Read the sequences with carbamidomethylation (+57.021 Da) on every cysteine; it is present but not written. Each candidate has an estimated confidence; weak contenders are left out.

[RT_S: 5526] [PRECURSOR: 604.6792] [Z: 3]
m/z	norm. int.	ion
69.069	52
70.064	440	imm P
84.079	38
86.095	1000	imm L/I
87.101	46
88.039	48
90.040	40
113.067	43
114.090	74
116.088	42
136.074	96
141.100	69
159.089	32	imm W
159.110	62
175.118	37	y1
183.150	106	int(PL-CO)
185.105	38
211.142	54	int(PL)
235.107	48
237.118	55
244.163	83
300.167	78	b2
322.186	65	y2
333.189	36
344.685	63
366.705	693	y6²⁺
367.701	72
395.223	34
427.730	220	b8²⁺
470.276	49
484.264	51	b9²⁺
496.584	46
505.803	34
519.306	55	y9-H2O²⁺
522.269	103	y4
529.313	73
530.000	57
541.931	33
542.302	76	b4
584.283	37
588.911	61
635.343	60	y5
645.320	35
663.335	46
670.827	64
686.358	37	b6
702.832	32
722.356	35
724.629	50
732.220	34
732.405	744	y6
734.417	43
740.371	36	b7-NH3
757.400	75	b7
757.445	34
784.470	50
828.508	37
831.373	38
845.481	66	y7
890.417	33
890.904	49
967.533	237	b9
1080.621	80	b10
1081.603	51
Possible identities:
* LWAK[Carbamyl]SGAPLIPLAEFR (prob. 60%)
* [Carbamyl]-LWAKSGAPLIPLAEFR (prob. 10%)
* none of these (prob. 30%)
The site of the modification is ambiguous.

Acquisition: Species sampled: Morus alba. Digest: trypsin. The measurements used 6550 iFunnel Q-TOF LC/MS as the mass spectrometer and CID for fragmentation.